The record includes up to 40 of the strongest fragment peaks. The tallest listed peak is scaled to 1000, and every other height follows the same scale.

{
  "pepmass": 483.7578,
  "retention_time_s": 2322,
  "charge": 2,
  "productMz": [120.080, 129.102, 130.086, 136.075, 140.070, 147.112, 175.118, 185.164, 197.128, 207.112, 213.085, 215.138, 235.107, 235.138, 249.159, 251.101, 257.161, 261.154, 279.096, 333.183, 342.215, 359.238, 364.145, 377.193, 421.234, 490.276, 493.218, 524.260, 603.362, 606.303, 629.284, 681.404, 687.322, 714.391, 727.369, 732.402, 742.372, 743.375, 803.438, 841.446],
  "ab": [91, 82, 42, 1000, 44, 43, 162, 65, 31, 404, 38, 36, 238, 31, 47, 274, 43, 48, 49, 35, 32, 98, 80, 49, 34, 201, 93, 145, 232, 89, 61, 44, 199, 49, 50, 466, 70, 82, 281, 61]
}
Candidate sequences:
* YAELMALR, firm
Modified residues: none | Share of listed intensity explained: 62% | Bonds covered: 6 of 7 | Protein: BEN domain-containing protein (CELE_F12F6.1, G5EE62) | Taxon: Caenorhabditis elegans | Precursor neutral mass: 965.501 Da | Residues whose order the peaks leave open: A6-L7
Fragment matches: 136.075 is Imm-Y, 175.118 is y1, 207.112 is a2, 235.107 is b2, 359.238 is y3, 364.145 is b3, 490.276 is y4, 603.362 is y5, 714.391 is y6-H2O, 732.402 is y6, 803.438 is y7

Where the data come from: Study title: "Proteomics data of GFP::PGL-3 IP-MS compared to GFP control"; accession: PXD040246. Species of origin: Caenorhabditis elegans. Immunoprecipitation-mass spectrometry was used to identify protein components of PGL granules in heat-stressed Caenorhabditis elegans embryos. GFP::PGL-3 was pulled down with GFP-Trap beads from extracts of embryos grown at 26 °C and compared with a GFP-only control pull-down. Sample conditions: material: embryos; treatment: heat stress (26 °C); extract: GFP-Trap immunoprecipitation. The proteins had been digested by trypsin. Run on Orbitrap Exploris 480, fragmented with HCD.